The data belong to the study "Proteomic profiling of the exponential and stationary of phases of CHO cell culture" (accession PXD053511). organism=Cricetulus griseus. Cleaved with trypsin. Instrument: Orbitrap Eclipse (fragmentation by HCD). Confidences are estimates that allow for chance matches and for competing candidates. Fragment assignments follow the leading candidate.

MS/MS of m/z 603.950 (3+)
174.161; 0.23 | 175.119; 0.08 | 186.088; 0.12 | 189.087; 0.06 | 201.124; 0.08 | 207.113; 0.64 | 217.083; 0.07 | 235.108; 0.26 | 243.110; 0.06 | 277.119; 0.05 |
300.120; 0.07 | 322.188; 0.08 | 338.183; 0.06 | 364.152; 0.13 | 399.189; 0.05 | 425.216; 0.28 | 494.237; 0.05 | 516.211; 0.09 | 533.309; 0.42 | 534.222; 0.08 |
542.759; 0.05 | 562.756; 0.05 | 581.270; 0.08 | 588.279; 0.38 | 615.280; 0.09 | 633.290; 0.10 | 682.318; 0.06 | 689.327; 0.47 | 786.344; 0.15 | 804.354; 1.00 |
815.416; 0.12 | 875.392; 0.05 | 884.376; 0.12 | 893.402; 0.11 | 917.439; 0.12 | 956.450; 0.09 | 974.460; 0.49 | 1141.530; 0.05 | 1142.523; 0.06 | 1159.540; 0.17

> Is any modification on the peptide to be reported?
Modifications to report: none.

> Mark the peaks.
y1+ at 175.119, int(GQ) at 186.088, int(ST) at 189.087, int(TV) at 201.124, a2+ at 207.113, b2+ at 235.108, int(GQG) at 243.110, int(FE) at 277.119, y2+ at 338.183, b3+ at 364.152, y3+ at 425.216, b5-H2O+ at 534.222, y9-H2O++ at 542.759, y4+ at 588.279, b6-H2O+ at 633.290, y5+ at 689.327, y6-H2O+ at 786.344, y6+ at 804.354, b9-H2O+ at 875.392, b9+ at 893.402, y7+ at 917.439, y8-H2O+ at 956.450, y8+ at 974.460, y10-H2O+ at 1141.530, y10-NH3+ at 1142.523, y10+ at 1159.540

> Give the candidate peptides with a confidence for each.
SFESTVGQGLDTYSYR (near certain, 99%)
Apparently also in the isolation window: TDLEKDIISDTSGDFR (3+), giving b2+ at 217.083, y2+ at 322.188, y4+ at 494.237, y5+ at 581.270, y6+ at 682.318, b7+ at 815.416, y8+ at 884.376